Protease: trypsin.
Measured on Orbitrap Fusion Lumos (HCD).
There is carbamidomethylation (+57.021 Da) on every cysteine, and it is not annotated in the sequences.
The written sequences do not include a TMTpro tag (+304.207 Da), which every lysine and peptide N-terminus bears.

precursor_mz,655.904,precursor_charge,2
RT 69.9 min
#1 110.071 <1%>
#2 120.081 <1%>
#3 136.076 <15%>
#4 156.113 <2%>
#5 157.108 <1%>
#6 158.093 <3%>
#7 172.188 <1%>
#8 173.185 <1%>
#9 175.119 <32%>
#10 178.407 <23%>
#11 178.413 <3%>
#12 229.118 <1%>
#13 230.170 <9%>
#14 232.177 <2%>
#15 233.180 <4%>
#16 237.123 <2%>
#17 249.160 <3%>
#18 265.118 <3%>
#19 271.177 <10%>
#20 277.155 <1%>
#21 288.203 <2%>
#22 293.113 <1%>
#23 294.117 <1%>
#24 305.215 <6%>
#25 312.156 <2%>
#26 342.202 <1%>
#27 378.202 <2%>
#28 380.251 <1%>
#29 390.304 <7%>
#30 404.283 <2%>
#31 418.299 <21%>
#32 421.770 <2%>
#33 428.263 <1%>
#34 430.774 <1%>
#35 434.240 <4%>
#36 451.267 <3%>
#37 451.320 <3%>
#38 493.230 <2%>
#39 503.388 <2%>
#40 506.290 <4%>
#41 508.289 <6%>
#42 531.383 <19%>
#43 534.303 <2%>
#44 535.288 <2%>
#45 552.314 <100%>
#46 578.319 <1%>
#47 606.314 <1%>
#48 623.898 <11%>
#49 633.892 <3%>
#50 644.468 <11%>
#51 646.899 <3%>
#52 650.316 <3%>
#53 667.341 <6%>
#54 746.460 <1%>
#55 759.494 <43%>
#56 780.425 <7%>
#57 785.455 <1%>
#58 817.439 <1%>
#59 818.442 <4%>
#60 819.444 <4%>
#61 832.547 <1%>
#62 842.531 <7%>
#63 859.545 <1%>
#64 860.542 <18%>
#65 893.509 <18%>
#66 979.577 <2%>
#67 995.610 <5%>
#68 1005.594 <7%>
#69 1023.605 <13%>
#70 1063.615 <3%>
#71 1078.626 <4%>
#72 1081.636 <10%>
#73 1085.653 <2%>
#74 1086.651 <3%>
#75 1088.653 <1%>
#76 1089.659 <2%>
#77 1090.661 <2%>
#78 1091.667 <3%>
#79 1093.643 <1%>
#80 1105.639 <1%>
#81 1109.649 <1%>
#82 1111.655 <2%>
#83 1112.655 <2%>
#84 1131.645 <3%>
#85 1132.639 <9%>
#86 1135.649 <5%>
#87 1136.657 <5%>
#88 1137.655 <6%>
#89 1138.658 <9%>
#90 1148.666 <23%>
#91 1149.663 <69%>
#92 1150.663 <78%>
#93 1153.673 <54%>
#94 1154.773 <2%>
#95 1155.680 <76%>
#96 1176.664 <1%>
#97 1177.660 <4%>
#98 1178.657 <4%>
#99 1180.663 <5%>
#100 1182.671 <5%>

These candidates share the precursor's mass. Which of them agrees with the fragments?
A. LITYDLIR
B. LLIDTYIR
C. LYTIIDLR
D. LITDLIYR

Choice B (LLIDTYIR).

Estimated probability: 99%
What each peak is: 136.076 (immonium Y) | 157.108 (y1-H2O) | 158.093 (y1-NH3) | 175.119 (y1) | 229.118 (int ID) | 237.123 (int TY-CO) | 249.160 (int YI-CO) | 265.118 (int TY) | 271.177 (y2-NH3) | 277.155 (int YI) | 288.203 (y2) | 305.215 (cleaved tag) | 342.202 (int LID) | 378.202 (int TYI) | 390.304 (a1) | 418.299 (b1) | 434.240 (y3-NH3) | 451.267 (y3) | 493.230 (int IDTY) | 503.388 (a2) | 531.383 (b2) | 534.303 (y4-H2O) | 535.288 (y4-NH3) | 552.314 (y4) | 644.468 (b3) | 646.899 (prec-H2O++) | 650.316 (y5-NH3) | 667.341 (y5) | 759.494 (b4) | 780.425 (y6) | 832.547 (a5) | 842.531 (b5-H2O) | 860.542 (b5) | 893.509 (y7) | 995.610 (a6) | 1005.594 (b6-H2O) | 1023.605 (b6)